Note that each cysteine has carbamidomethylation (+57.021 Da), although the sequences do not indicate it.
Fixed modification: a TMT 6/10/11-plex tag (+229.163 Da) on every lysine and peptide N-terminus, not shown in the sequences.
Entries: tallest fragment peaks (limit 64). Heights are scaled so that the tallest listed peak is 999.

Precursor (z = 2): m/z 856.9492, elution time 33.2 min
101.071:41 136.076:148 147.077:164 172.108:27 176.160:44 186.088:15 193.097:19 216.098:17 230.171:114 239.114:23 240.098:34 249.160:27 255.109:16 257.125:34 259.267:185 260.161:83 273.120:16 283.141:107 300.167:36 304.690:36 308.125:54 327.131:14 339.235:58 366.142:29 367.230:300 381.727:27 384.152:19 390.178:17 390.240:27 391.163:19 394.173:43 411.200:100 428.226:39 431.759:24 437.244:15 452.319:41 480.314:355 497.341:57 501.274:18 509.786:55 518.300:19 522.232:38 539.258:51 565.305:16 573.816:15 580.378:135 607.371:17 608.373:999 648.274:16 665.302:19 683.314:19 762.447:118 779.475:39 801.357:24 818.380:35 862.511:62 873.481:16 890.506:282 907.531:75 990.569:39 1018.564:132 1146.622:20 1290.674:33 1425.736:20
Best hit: HLQPGQQQSGYIQ
Probability: 99%
Theoretical neutral mass: 1711.8845 Da | Intensity explained: 77% | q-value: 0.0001 | Order not shown by the fragments: P4-G5, S9-G10
Peaks accounted for:
- 101.07: Q immonium
- 136.08: Y immonium
- 147.08: y1
- 186.09: int(GQ)
- 216.10: int(QS)
- 230.17: whole tag
- 255.11: int(QSG-18)
- 257.13: int(QQ)
- 260.16: y2
- 273.12: int(QSG)
- 283.14: int(QPG)
- 308.13: int(SGY)
- 339.24: a1
- 367.23: b1
- 411.20: int(QPGQ)
- 437.24: b6-17^2
- 452.32: a2
- 480.31: b2
- 501.27: b7-17^2
- 509.79: b7^2
- 539.26: int(PGQQQ)
- 565.31: b8-17^2
- 573.82: b8^2
- 580.38: a3
- 608.37: b3
- 762.45: b5
- 862.51: a6
- 873.48: b6-17
- 890.51: b6
- 990.57: a7
- 1018.56: b7
- 1146.62: b8
- 1290.67: b10

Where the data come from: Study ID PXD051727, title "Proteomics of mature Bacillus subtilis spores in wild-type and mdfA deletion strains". Sample origin: Bacillus subtilis PY79. The enzyme used for digestion was trypsin. Acquired on Orbitrap Fusion.